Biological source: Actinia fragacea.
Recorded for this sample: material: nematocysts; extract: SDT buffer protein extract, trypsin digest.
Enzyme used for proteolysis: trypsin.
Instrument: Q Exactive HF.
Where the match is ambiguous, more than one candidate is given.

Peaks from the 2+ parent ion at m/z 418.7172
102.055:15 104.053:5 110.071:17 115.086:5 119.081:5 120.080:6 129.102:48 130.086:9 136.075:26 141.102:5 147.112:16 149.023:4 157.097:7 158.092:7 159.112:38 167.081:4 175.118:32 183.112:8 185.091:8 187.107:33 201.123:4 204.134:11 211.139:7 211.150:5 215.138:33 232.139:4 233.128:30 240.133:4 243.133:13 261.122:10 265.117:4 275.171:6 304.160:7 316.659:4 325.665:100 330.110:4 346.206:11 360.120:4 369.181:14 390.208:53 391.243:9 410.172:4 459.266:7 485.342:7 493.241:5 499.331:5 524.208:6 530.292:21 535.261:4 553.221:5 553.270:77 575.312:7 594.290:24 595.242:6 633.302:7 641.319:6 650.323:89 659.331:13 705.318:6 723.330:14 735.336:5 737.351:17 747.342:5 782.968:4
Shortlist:
1. LETM(ox)AAGK [high]
Formula: C34H61N9O13S
Mass error: +10.6 ppm
Explained intensity: 29%
Bond coverage: 7 of 7
Observed mass: 835.420 Da
Residues whose order the peaks leave open: none
Peak assignments: 102.055 [E immonium], 104.053 [M immonium], 129.102 [y1-H2O+], 130.086 [y1-NH3+], 147.112 [y1+], 187.107 [y2-NH3+], 204.134 [y2+], 215.138 [a2+], 243.133 [b2+], 275.171 [y3+], 346.206 [y4+], 493.241 [y5+], 530.292 [y6-CH4SO+], 594.290 [y6+], 659.331 [y7-CH4SO+], 705.318 [y7-H2O+], 723.330 [y7+]
Another precursor seems to contribute: VSPYTNR [z=2] - 175.118 [y1+], 390.208 [y3+], 553.270 [y4+], 650.323 [y5+], 737.351 [y6+]